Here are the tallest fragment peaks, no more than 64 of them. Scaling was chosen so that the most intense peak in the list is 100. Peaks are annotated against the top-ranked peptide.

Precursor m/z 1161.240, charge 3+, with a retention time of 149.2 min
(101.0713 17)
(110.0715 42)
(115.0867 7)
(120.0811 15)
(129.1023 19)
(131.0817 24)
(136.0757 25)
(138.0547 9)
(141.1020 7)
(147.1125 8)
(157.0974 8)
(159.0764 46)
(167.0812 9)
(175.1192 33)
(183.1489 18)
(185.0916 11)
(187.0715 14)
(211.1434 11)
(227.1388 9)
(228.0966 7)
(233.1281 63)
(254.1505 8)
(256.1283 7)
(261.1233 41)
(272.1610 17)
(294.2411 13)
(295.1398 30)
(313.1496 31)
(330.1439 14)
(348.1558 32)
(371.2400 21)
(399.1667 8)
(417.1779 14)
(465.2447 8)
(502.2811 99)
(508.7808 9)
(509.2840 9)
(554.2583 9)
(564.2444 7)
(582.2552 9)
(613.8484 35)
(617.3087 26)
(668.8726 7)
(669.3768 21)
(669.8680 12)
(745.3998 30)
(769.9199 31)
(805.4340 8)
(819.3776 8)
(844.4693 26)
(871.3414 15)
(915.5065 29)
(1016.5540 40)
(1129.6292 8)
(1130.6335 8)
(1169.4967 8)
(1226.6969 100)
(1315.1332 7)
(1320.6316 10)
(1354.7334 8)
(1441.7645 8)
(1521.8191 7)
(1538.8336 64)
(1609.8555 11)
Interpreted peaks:
175.12	y1
371.24	y3
502.28	y4
617.31	y5
745.40	y6
844.47	y7
915.51	y8
1016.55	y9
508.78	y9^2
1129.63	y10
1226.70	y11
613.85	y11^2
1354.73	y12
1441.76	y13
1538.83	y14
769.92	y14^2
1609.86	y15
805.43	y15^2
159.08	b2
272.16	b3
668.87	y12-H2O^2
1521.82	y14-NH3
254.15	b3-H2O
131.08	a2
157.10	int(PS-CO)
167.08	int(PS-H2O)
183.15	int(LP-CO)
185.09	int(PS)
187.07	int(GE)
211.14	int(LP)
233.13	int(PY-CO)
256.13	int(APS)
261.12	int(PY)
295.14	int(PSQ-H2O)
313.15	int(PSQ)
330.14	int(PYS-H2O)
348.16	int(PYS)
582.26	int(PYSSF)
101.07	imm Q
120.08	imm F
136.08	imm Y
509.28	y9^2+i
669.38	y12-H2O^2+i
1130.63	y10+i
Candidate: SALPYSSFSSDQGLGESSAAPSQPITAVKDMPVR with an M+1 precursor (90%)
Modified residues: none; Formula: C150H238N40O53S; Matched intensity: 83%; Bonds covered: 16 of 33; From protein: YLP motif-containing protein 1 (YLPM1, P49750); Species: Homo sapiens; Observed mass: 3480.698 Da (M+1 peak); Residues the ladder does not order: S1-A2, P4-A19, P32-V33

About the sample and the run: Species sampled: Homo sapiens. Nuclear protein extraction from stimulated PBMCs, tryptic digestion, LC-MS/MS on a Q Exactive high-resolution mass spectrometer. Sample conditions: material: peripheral blood mononuclear cells; treatment: inflammatory stimulation; extract: nuclear proteins; method: Q Exactive LC-MS/MS. Proteins were proteolysed with trypsin. Fragmentation mode: HCD.